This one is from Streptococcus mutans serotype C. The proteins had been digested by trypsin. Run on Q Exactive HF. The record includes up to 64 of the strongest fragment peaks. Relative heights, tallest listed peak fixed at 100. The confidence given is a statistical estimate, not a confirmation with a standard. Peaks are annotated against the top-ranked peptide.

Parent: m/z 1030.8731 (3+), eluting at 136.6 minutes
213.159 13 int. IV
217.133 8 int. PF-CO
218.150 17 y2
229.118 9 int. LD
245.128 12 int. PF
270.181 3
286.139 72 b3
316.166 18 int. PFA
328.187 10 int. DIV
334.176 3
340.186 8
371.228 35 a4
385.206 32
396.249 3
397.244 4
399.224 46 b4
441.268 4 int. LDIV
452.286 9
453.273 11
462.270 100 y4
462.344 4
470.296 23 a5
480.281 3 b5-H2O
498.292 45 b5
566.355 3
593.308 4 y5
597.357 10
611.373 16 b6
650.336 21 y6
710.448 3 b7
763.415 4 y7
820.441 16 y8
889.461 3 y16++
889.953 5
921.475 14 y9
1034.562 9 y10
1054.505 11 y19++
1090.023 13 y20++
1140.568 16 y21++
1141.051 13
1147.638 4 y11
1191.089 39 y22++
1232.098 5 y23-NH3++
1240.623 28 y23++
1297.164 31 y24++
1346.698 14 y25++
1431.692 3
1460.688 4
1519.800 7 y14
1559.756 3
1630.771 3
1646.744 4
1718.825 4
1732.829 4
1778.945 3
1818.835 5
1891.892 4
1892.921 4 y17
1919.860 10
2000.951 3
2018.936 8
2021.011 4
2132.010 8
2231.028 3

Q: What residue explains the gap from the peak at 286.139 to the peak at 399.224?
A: The gap comes to 113.085. The residue that fits is leucine or isoleucine (L/I), residue mass 113.084.

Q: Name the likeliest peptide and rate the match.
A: {"GLDIVIVTTANTDEESRELLTGLGMPFAK": 0.99}

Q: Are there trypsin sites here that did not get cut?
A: 1 (after R17).

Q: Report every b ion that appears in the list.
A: b3, b4, b5, b6 and b7.

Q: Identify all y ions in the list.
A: y2, y4, y5, y6, y7, y8, y9, y10, y11, y14, y16, y17, y19, y20, y21, y22, y23, y24 and y25.